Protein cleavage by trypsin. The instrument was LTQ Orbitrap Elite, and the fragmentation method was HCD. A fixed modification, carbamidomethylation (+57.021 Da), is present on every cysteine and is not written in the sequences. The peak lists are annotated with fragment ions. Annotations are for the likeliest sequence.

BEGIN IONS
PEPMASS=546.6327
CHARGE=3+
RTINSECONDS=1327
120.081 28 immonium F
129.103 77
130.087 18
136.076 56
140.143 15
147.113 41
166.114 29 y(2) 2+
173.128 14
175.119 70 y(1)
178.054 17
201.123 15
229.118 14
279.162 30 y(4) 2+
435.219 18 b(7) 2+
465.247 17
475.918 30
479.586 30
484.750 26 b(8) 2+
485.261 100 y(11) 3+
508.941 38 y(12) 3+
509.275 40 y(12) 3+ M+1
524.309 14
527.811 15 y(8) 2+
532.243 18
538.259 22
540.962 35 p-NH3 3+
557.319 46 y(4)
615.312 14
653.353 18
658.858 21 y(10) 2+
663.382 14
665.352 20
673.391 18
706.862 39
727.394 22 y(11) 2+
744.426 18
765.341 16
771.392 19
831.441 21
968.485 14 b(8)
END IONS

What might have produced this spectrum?
#1 LAHFDREVIPERR: very strong